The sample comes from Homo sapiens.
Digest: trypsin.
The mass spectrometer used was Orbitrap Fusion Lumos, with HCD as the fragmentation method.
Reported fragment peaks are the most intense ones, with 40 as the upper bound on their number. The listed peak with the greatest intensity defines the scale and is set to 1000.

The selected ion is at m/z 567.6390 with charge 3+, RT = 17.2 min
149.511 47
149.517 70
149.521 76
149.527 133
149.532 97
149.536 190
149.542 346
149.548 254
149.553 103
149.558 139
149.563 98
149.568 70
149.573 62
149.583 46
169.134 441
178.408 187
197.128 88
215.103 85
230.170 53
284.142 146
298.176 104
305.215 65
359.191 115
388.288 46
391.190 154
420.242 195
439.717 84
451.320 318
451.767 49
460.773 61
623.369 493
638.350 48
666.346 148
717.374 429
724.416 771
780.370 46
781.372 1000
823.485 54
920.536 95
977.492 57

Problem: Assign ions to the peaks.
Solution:
- 451.320: y1 +K(+304.21)
- 623.369: y3 +GD
- 724.416: y4 +T
- 823.485: y5 +V
- 920.536: y6 +P
- 460.773: y6^2
- 420.242: b1 +(+304.21)-D
- 666.346: b3 +M(+15.99)V
- 781.372: b4 +D
- 977.492: b6 +PV
- 451.767: y6-18^2
- 717.374: b4-64
- 638.350: a3
- 169.134: PV-28 internal
- 197.128: PV internal
- 215.103: VD internal
- 298.176: PVT internal
- 305.215: intact tag

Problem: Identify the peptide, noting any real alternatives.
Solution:
1. (+304.21)-DM(+15.99)VDPVTGDK(+304.21) [high]

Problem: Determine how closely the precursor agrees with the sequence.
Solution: The calculated m/z equals 567.6389; accordingly, the error equals +0.2 ppm.

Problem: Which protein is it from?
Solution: Nitric oxide synthase-interacting protein (NOSIP, Q9Y314), residues 258 to 267.